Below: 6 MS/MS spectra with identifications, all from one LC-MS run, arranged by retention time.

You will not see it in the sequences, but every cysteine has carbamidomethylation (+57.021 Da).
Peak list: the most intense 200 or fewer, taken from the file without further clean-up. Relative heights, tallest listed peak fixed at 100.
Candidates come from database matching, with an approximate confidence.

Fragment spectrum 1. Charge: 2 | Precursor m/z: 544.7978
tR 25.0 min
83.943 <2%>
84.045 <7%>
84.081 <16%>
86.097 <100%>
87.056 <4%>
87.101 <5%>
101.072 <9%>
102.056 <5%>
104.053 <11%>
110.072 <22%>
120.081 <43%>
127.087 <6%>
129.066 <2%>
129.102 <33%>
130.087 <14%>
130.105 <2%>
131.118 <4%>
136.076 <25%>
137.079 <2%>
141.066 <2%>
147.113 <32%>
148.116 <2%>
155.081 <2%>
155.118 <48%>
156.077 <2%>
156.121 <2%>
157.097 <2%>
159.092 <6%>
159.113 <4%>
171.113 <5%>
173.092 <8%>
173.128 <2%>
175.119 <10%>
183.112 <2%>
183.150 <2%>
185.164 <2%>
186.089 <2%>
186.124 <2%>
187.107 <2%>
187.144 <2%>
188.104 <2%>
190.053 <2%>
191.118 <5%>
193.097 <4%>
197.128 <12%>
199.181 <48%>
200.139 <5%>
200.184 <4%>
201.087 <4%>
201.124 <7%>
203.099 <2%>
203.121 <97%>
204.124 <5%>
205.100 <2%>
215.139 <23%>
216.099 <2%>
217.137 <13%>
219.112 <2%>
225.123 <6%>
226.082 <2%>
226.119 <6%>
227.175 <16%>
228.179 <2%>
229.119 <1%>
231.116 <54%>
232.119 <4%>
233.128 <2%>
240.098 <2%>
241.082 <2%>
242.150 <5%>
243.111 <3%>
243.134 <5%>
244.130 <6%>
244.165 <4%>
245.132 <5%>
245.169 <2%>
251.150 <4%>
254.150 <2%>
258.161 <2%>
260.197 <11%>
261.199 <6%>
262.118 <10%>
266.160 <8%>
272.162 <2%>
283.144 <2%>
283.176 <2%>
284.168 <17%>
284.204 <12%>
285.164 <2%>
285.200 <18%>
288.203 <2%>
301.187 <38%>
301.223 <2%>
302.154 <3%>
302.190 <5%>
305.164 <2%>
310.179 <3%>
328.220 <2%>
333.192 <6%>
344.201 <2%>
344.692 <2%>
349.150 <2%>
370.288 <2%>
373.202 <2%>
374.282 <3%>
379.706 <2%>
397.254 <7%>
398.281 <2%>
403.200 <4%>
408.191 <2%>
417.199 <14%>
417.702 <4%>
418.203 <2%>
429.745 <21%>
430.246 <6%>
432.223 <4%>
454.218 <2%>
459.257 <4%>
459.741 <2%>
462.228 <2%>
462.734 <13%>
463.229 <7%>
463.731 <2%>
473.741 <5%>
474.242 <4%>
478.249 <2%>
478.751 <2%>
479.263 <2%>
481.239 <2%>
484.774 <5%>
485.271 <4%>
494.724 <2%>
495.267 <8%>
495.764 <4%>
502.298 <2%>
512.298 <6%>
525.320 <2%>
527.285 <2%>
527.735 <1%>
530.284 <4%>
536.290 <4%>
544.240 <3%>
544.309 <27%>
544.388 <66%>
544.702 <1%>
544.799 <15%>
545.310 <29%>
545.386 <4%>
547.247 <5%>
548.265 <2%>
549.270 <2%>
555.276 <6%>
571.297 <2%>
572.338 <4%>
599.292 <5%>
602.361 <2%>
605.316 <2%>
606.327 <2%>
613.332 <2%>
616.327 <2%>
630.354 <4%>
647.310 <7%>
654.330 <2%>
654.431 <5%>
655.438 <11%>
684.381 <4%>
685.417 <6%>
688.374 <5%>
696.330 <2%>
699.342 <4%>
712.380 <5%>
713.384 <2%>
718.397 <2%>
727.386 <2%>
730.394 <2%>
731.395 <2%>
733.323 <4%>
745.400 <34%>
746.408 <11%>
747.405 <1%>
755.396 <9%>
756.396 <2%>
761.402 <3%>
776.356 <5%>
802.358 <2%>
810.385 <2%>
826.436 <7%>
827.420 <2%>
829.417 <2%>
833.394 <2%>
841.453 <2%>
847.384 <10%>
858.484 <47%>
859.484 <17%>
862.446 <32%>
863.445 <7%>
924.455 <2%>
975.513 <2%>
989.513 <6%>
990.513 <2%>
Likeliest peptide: VMLGYQLHK
Estimated confidence: 99%
Other possibilities: none in contention
Formula: C50H81N13O12S
Calculated monoisotopic mass: 1087.5848 Da
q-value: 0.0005
Marked peaks: immonium Q-NH3 = 84.045 | immonium K-NH3 = 84.081 | immonium L/I = 86.097 | immonium L/I iso1 = 87.101 | immonium Q = 101.072 | immonium M = 104.053 | immonium H = 110.072 | y1-H2O = 129.102 | y1-NH3 = 130.087 | y1-H2O iso1 = 130.105 | immonium Y = 136.076 | immonium Y iso1 = 137.079 | y1 = 147.113 | y1 iso1 = 148.116 | LG internal = 171.113 | a2 = 203.121 | a2 iso1 = 204.124 | ML-CO internal = 217.137 | b2 = 231.116 | b2 iso1 = 232.119 | QL internal = 242.150 | ML internal = 245.132 | LH internal = 251.150 | y2-H2O = 266.160 | y2 = 284.168 | MLG internal = 302.154 | b3 = 344.201 | y5^2 = 344.692 | GYQ internal = 349.150 | y6^2 = 373.202 | y3 = 397.254 | y7^2 = 429.745 | y7^2 iso1 = 430.246 | b8-H2O^2 = 462.734 | b8-NH3^2 = 463.229 | b8-NH3^2 iso1 = 463.731 | y8^2 = 495.267 | y8^2 iso1 = 495.764 | y4 = 525.320 | prec-NH3^2 = 536.290 | prec^2 = 544.799 | y5 = 688.374 | y6 = 745.400 | y6 iso1 = 746.408 | y7-NH3 = 841.453 | y7 = 858.484 | y7 iso1 = 859.484 | y8 = 989.513 | y8 iso1 = 990.513

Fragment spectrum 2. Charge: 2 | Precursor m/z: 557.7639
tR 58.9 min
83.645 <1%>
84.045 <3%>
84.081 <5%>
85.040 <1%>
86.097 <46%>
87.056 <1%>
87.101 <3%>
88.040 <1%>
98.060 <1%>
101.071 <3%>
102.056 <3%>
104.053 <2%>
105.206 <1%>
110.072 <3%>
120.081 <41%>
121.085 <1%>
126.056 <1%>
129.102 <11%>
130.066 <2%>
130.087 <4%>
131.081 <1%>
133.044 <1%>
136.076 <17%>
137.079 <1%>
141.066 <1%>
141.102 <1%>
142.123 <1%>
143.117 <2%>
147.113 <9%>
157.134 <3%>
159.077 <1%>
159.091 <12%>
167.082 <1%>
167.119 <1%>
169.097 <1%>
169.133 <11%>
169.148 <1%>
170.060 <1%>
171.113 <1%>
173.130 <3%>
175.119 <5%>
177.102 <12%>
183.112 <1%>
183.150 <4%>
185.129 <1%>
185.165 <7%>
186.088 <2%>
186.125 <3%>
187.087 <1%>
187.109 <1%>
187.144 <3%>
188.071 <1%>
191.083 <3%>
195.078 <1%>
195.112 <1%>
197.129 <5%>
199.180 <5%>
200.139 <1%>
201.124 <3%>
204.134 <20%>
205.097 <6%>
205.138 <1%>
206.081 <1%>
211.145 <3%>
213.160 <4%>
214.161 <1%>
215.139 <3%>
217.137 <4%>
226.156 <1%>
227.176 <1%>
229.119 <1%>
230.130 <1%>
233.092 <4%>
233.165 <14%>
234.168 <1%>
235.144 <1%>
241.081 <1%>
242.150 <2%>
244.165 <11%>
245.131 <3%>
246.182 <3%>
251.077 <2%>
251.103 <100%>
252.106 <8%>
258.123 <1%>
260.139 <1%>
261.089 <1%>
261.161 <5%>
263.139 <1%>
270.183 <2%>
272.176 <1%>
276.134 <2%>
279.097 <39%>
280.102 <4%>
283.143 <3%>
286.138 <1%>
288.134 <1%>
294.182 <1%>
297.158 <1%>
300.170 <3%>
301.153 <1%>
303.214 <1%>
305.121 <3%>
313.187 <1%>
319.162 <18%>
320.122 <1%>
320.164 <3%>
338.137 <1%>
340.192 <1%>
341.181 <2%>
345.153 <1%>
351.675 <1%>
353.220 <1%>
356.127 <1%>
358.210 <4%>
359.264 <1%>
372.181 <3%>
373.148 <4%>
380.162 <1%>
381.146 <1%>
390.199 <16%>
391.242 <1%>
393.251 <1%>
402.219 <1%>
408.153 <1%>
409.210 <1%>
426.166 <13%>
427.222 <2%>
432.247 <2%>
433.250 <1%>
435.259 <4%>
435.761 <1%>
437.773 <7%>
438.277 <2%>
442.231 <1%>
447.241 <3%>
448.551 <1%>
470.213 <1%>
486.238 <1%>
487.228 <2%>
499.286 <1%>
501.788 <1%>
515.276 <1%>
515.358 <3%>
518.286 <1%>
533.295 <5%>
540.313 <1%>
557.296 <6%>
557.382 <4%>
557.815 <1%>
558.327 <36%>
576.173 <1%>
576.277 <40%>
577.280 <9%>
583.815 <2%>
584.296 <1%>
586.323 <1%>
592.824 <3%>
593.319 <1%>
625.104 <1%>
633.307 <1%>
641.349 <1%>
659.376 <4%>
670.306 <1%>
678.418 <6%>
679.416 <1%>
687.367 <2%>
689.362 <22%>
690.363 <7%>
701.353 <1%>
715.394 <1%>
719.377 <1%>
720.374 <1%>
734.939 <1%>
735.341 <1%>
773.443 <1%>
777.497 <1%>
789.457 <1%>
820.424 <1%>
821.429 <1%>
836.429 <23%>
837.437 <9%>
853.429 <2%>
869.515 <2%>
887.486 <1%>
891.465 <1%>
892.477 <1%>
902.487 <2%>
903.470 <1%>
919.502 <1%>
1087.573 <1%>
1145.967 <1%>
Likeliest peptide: DYFIWADGK
Estimated confidence: 99%
Other possibilities: none in contention
Formula: C54H71N11O15
Calculated monoisotopic mass: 1113.5131 Da
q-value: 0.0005
Marked peaks: immonium K-NH3 = 84.081 | immonium L/I = 86.097 | immonium L/I iso1 = 87.101 | a1 = 88.040 | immonium F = 120.081 | immonium F iso1 = 121.085 | y1-H2O = 129.102 | y1-NH3 = 130.087 | immonium Y = 136.076 | immonium Y iso1 = 137.079 | y1 = 147.113 | immonium W = 159.091 | y2-H2O = 186.125 | y4-NH3^2 = 187.087 | y2-NH3 = 187.109 | y2 = 204.134 | y2 iso1 = 205.138 | WA-CO internal = 230.130 | FI-CO internal = 233.165 | FI-CO internal iso1 = 234.168 | a2 = 251.103 | a2 iso1 = 252.106 | WA internal = 258.123 | b2-H2O = 261.089 | FI internal = 261.161 | IW-CO internal = 272.176 | b2 = 279.097 | b2 iso1 = 280.102 | IW internal = 300.170 | y3-H2O = 301.153 | y3 = 319.162 | y3 iso1 = 320.164 | WAD internal = 373.148 | y4 = 390.199 | b3-H2O = 408.153 | b3 = 426.166 | FIW internal = 447.241 | IWAD internal = 486.238 | y5 = 576.277 | y5 iso1 = 577.280 | y6 = 689.362 | y6 iso1 = 690.363 | y7 = 836.429 | y7 iso1 = 837.437

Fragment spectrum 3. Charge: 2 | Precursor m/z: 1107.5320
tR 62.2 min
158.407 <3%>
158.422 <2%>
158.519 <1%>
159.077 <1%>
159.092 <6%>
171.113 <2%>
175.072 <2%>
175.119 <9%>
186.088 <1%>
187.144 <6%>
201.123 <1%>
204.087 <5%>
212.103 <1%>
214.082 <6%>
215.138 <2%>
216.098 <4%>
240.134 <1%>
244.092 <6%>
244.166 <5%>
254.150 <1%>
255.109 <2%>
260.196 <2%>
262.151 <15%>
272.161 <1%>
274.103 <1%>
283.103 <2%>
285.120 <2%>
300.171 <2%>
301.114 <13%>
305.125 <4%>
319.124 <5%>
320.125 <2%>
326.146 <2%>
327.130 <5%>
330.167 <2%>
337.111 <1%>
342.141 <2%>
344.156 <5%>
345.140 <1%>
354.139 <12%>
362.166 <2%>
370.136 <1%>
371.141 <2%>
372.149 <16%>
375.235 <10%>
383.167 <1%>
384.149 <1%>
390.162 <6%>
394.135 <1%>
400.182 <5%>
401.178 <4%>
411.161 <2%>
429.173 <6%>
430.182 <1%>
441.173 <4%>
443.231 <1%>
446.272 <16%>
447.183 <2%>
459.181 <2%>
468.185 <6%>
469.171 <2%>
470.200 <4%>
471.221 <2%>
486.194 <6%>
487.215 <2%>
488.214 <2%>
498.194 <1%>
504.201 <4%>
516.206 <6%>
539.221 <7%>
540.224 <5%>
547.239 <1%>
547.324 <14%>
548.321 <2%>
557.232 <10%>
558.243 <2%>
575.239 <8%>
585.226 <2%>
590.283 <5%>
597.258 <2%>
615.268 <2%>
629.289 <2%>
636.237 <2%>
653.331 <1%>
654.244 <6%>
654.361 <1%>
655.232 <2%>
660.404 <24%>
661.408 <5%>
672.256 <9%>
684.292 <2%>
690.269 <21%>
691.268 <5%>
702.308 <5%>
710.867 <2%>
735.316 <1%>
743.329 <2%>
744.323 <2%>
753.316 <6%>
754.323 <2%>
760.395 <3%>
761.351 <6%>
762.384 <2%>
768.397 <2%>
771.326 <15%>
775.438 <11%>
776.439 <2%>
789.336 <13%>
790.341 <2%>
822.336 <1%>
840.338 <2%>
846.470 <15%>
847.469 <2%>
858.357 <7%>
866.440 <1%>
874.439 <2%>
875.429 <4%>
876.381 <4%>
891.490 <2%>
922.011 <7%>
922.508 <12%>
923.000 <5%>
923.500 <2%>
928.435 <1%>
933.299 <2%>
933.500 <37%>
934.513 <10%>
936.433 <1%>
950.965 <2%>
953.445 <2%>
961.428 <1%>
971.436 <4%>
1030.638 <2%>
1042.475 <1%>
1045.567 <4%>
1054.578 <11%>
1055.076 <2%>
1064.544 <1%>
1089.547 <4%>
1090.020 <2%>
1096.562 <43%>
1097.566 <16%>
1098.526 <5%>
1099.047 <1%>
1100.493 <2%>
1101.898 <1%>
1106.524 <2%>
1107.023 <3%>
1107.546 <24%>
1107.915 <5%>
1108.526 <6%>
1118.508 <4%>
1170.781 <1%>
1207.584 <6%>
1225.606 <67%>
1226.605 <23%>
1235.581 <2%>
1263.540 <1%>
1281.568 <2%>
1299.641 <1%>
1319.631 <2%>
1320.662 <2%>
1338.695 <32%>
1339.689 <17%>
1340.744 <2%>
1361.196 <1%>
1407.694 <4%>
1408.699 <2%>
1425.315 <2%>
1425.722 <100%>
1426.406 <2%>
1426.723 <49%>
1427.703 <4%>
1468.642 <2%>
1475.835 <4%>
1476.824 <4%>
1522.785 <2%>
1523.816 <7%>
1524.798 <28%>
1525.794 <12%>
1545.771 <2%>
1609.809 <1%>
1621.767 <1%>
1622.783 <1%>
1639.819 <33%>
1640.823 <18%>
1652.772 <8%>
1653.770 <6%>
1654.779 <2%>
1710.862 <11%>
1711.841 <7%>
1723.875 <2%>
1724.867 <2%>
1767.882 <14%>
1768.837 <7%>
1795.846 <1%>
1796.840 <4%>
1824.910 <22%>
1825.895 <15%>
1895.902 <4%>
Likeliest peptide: SSGSAGGADVSIEYSADLTALSR
Estimated confidence: 99%
Other possibilities: none in contention
Formula: C91H148N26O38
Calculated monoisotopic mass: 2213.0448 Da
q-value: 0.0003
Marked peaks: SA internal = 159.077 | b2 = 175.072 | y1 = 175.119 | AGG internal = 186.088 | LT-CO internal = 187.144 | SI internal = 201.123 | b3-H2O = 214.082 | LT internal = 215.138 | GSA internal = 216.098 | GAD internal = 244.092 | ALS-H2O internal = 254.150 | y2 = 262.151 | ALS internal = 272.161 | SAD internal = 274.103 | b4-H2O = 301.114 | b4 = 319.124 | b4 iso1 = 320.125 | SIE internal = 330.167 | a5 = 362.166 | b5-H2O = 372.149 | y3 = 375.235 | b5 = 390.162 | b6-H2O = 429.173 | y4 = 446.272 | b6 = 447.183 | b7-H2O = 486.194 | b7 = 504.201 | y5 = 547.324 | b8-H2O = 557.232 | b8 = 575.239 | y6 = 660.404 | y6 iso1 = 661.408 | b9-H2O = 672.256 | b9 = 690.269 | b9 iso1 = 691.268 | b10-H2O = 771.326 | y7 = 775.438 | y7 iso1 = 776.439 | b10 = 789.336 | b10 iso1 = 790.341 | y8 = 846.470 | y8 iso1 = 847.469 | b11-H2O = 858.357 | y17-H2O^2 = 875.429 | y9 = 933.500 | b12-H2O = 971.436 | y10 = 1096.562 | y10 iso1 = 1097.566 | prec-H2O^2 = 1098.526 | b13-H2O = 1100.493 | b13 = 1118.508 | y11-H2O = 1207.584 | y11 = 1225.606 | y11 iso1 = 1226.605 | b14-H2O = 1263.540 | b14 = 1281.568 | y12 = 1338.695 | y12 iso1 = 1339.689 | y13 = 1425.722 | y13 iso1 = 1426.723 | y14 = 1524.798 | y14 iso1 = 1525.794 | y15 = 1639.819 | y15 iso1 = 1640.823 | y16 = 1710.862 | y17 = 1767.882 | y18 = 1824.910

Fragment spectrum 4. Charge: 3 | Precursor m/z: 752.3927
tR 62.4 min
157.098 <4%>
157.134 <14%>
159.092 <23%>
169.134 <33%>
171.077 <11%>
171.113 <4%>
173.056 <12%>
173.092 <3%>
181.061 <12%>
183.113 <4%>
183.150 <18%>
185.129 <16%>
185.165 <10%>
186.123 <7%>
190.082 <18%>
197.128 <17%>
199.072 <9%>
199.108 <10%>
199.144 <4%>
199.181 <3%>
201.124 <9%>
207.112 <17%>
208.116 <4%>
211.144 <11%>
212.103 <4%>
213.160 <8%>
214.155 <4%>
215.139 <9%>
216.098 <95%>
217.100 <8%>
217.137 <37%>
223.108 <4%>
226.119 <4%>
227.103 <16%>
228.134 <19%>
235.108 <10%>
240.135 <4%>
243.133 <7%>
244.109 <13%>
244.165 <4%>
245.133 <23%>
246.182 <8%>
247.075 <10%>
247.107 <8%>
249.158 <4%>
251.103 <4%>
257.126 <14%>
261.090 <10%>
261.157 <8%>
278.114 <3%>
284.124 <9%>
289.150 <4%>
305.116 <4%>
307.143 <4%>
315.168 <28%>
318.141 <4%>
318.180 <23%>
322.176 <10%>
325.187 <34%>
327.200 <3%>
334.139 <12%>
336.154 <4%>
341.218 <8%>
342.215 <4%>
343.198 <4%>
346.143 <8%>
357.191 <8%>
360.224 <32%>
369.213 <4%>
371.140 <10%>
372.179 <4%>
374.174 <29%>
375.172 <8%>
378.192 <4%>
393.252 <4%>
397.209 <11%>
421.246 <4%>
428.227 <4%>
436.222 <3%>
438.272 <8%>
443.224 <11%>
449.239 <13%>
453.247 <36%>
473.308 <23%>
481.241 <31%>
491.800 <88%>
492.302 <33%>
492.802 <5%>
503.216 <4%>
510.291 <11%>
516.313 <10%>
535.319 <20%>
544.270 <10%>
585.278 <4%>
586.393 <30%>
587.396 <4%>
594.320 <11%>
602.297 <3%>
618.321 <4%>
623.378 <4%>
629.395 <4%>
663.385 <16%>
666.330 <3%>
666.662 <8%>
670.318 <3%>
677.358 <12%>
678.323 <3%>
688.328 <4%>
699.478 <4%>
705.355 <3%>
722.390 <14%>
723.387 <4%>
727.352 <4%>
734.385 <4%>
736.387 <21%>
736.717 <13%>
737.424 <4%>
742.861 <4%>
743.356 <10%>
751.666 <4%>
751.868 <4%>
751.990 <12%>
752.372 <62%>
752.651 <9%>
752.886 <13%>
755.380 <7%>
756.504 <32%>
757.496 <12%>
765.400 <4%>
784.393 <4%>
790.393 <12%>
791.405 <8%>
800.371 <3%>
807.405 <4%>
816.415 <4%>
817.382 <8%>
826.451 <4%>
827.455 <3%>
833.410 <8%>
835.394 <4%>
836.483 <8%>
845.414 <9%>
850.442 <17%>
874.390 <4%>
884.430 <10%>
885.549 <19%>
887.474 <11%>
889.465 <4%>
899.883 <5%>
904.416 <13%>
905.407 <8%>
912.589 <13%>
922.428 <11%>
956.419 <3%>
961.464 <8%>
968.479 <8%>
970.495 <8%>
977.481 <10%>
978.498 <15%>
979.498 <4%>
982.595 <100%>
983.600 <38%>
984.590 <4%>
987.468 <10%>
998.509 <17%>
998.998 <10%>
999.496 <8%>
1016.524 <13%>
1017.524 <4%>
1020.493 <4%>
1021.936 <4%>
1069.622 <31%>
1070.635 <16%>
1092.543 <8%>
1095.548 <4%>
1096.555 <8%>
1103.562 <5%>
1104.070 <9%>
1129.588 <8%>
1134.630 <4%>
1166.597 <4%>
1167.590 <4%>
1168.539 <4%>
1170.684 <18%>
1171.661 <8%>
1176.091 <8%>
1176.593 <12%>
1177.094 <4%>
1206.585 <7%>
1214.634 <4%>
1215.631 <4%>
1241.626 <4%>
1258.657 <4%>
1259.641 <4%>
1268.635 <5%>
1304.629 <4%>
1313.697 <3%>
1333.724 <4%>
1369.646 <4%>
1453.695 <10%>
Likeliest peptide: SQVQTGSFSYTSPEGILINVK
Estimated confidence: 99%
Other possibilities: none in contention
Formula: C100H159N25O34
Calculated monoisotopic mass: 2254.1481 Da
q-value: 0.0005
Marked peaks: b2-NH3 = 199.072 | b2 = 216.098 | b2 iso1 = 217.100 | y2 = 246.182 | PEG internal = 284.124 | b3 = 315.168 | INV internal = 327.200 | LIN internal = 341.218 | y3-H2O = 342.215 | y3-NH3 = 343.198 | y3 = 360.224 | PEGI internal = 397.209 | b4 = 443.224 | y4 = 473.308 | y9^2 = 491.800 | y9^2 iso1 = 492.302 | y9^2 iso2 = 492.802 | PEGIL internal = 510.291 | y10^2 = 535.319 | b5 = 544.270 | y5 = 586.393 | y5 iso1 = 587.396 | PEGILI internal = 623.378 | b7-H2O = 670.318 | b7 = 688.328 | y6 = 699.478 | y7 = 756.504 | a8 = 807.405 | b8-H2O = 817.382 | b8 = 835.394 | y8 = 885.549 | b9-H2O = 904.416 | b9-NH3 = 905.407 | b9 = 922.428 | y9 = 982.595 | y9 iso1 = 983.600 | y10 = 1069.622 | b11-H2O = 1168.539 | y11 = 1170.684 | y12 = 1333.724

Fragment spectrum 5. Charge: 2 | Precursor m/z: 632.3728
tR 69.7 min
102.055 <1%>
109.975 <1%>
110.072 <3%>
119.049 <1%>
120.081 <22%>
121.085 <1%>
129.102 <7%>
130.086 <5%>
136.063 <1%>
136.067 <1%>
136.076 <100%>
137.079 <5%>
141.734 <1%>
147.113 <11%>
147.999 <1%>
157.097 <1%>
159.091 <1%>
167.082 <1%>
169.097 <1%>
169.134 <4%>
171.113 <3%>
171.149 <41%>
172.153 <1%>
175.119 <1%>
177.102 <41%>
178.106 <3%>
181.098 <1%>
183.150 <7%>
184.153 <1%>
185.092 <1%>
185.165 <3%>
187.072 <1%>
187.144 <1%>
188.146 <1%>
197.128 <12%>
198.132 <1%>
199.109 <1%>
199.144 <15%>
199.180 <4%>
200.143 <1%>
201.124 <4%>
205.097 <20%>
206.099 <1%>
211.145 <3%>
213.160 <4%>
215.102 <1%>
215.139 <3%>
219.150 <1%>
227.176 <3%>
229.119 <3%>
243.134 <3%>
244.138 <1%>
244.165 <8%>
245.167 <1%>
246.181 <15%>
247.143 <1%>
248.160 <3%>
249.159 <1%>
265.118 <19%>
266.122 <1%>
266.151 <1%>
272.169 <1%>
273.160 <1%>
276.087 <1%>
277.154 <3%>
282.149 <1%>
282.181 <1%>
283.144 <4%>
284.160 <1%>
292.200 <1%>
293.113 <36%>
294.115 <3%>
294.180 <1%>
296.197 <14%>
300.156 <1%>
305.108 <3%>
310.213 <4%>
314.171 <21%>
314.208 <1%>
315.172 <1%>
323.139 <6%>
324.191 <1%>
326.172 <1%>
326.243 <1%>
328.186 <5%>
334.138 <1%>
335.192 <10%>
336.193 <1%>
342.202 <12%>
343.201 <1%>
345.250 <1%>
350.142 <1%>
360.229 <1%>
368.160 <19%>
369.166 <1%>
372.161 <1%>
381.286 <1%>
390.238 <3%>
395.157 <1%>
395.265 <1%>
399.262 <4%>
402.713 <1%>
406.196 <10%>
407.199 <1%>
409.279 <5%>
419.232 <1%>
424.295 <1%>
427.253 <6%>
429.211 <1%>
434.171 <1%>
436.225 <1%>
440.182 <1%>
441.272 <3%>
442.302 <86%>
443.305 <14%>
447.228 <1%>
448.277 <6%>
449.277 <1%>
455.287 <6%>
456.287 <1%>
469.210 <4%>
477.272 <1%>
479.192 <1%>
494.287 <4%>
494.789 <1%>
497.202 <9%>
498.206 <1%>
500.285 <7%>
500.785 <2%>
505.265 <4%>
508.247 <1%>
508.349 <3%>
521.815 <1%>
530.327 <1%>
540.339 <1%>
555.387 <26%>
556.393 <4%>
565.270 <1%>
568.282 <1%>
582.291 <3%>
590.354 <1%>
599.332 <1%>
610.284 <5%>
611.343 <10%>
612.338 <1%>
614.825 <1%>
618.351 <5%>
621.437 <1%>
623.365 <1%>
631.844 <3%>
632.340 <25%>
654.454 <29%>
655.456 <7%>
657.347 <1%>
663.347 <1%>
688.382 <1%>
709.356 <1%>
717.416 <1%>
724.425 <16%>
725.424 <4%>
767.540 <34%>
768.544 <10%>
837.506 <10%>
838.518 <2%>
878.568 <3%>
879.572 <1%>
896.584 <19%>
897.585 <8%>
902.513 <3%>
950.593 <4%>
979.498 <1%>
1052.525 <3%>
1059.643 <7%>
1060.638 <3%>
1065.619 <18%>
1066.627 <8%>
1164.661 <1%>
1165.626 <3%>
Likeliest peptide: GFYELVIPVVK
Estimated confidence: 99%
Other possibilities: none in contention
Formula: C63H98N12O15
Calculated monoisotopic mass: 1262.7275 Da
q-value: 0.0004
Marked peaks: immonium E = 102.055 | immonium F = 120.081 | immonium F iso1 = 121.085 | y1-H2O = 129.102 | y1-NH3 = 130.086 | immonium Y = 136.076 | immonium Y iso1 = 137.079 | y1 = 147.113 | PV-CO internal = 169.134 | VV-CO internal = 171.149 | VV-CO internal iso1 = 172.153 | a2 = 177.102 | a2 iso1 = 178.106 | IP-CO internal = 183.150 | IP-CO internal iso1 = 184.153 | LV-CO internal = 185.165 | PV internal = 197.128 | PV internal iso1 = 198.132 | VV internal = 199.144 | b2 = 205.097 | b2 iso1 = 206.099 | IP internal = 211.145 | LV internal = 213.160 | EL-CO internal = 215.139 | EL internal = 243.134 | EL internal iso1 = 244.138 | y2 = 246.181 | YE-CO internal = 265.118 | YE-CO internal iso1 = 266.122 | YE internal = 293.113 | YE internal iso1 = 294.115 | PVV internal = 296.197 | VIP internal = 310.213 | ELV-H2O internal = 324.191 | LVI internal = 326.243 | ELV internal = 342.202 | y3 = 345.250 | b3 = 368.160 | b3 iso1 = 369.166 | YEL internal = 406.196 | YEL internal iso1 = 407.199 | VIPV internal = 409.279 | y4-H2O = 424.295 | FYE internal = 440.182 | y4 = 442.302 | y4 iso1 = 443.305 | ELVI internal = 455.287 | ELVI internal iso1 = 456.287 | a4 = 469.210 | b4-H2O = 479.192 | b4 = 497.202 | b4 iso1 = 498.206 | YELV internal = 505.265 | y9-NH3^2 = 521.815 | y9^2 = 530.327 | y5 = 555.387 | y5 iso1 = 556.393 | a5 = 582.291 | b5 = 610.284 | prec-H2O^2 = 623.365 | y6 = 654.454 | y6 iso1 = 655.456 | b6 = 709.356 | y7 = 767.540 | y7 iso1 = 768.544 | y8-H2O = 878.568 | y8-H2O iso1 = 879.572 | y8 = 896.584 | y8 iso1 = 897.585 | y9 = 1059.643 | y9 iso1 = 1060.638

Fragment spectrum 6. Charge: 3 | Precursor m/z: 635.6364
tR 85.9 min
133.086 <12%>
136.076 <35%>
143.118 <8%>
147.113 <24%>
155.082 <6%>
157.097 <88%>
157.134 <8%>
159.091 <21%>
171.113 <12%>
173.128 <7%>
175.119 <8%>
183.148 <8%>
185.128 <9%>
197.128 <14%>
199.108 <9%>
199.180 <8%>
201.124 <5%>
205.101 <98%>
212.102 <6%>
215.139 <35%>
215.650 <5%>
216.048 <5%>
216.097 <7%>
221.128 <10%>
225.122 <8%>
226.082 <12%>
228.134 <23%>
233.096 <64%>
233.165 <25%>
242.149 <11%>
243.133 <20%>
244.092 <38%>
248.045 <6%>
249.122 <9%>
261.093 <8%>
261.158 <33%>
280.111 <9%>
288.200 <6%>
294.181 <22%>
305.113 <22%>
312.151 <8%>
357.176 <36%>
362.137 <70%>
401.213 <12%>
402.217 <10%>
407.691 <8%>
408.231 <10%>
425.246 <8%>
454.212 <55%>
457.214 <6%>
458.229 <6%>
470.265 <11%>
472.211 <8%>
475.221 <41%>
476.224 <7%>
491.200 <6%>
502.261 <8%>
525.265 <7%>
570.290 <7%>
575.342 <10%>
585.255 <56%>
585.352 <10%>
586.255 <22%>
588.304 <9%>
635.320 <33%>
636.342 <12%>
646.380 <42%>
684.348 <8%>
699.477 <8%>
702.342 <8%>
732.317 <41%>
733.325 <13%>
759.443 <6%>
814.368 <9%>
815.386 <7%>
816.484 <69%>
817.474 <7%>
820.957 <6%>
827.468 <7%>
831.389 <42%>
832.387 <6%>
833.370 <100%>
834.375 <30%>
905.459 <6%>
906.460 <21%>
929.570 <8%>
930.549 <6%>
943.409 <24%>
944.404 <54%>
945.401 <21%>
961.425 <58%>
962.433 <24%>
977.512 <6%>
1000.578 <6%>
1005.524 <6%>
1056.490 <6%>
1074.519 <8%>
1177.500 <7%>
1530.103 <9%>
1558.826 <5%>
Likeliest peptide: TMEILNELQTFMCFK
Estimated confidence: 99%
Other possibilities: none in contention
Formula: C84H133N19O25S3
Calculated monoisotopic mass: 1903.8882 Da
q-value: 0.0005
Marked peaks: y1 = 147.113 | a2 = 205.101 | EI-CO internal = 215.139 | NE-CO internal = 216.097 | TF-CO internal = 221.128 | EI-H2O internal = 225.122 | NE-H2O internal = 226.082 | LN internal = 228.134 | b2 = 233.096 | LQ internal = 242.149 | EI internal = 243.133 | NE internal = 244.092 | TF internal = 249.122 | y2 = 294.181 | LNE internal = 357.176 | b3 = 362.137 | y3 = 454.212 | b4-H2O = 457.214 | y7-H2O^2 = 472.211 | b4 = 475.221 | b4 iso1 = 476.224 | b5-H2O = 570.290 | y4 = 585.255 | y4 iso1 = 586.255 | b5 = 588.304 | b6 = 702.342 | y5 = 732.317 | y5 iso1 = 733.325 | b7-NH3 = 814.368 | b7 = 831.389 | b7 iso1 = 832.387 | y6 = 833.370 | y6 iso1 = 834.375 | y7-H2O = 943.409 | y7-NH3 = 944.404 | y7-NH3 iso1 = 945.401 | y7 = 961.425 | y7 iso1 = 962.433 | y8-H2O = 1056.490 | y8 = 1074.519

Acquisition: Organism of origin: Psylliodes chrysocephalus. Sample conditions: material: whole body, adult females (pool of 4). Cleavage enzyme: trypsin. Fragmentation was carried out by HCD, with Q Exactive as the instrument.